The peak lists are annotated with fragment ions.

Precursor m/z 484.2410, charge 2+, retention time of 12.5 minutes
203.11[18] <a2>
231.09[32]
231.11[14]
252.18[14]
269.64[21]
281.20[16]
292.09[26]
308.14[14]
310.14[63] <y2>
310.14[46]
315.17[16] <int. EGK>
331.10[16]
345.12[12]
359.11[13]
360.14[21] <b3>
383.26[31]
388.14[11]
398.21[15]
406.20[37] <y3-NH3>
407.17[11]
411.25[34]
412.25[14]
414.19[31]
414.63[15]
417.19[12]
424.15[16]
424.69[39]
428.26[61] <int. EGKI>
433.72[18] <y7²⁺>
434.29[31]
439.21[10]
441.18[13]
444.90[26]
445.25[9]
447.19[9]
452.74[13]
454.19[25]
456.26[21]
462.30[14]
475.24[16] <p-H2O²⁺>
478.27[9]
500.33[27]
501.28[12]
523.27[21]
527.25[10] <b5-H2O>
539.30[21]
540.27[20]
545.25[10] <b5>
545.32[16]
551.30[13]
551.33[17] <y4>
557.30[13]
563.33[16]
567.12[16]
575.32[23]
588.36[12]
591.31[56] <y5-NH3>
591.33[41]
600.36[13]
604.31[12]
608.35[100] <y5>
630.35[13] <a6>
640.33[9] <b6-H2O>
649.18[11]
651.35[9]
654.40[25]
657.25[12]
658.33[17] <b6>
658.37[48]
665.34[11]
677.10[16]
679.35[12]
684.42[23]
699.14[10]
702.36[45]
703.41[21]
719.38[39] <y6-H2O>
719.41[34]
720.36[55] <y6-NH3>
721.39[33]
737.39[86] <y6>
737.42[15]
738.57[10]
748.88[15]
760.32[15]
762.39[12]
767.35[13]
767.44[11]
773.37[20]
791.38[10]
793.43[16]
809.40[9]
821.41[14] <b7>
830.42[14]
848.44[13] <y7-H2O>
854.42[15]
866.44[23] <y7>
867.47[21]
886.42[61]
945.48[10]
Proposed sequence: TEEGKIYQ, very strong
Theoretical neutral mass: 966.4658 Da
Error: +1.7 ppm
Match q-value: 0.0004
From protein: Succinate dehydrogenase [ubiquinone] flavoprotein subunit 1, mitochondrial (SDH1-1, O82663)
Residues: 151-158
Protein's organism: Arabidopsis thaliana
Precursor neutral mass: 966.467 Da
Peptide ends: one end was not made by the enzyme
Stretches of unproven order: none

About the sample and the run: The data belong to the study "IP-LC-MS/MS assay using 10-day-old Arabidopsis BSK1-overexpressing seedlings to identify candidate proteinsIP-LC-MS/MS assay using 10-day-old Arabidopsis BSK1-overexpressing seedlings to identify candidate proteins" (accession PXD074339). Biological source: Arabidopsis thaliana. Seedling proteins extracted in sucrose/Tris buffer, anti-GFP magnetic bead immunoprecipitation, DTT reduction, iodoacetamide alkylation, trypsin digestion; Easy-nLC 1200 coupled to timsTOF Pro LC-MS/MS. Conditions of this sample: material: seedlings; time: 10 days; extract: anti-GFP immunoprecipitation. Protein digestion was performed with trypsin. Fragmentation was carried out by CID, with timsTOF Pro as the instrument.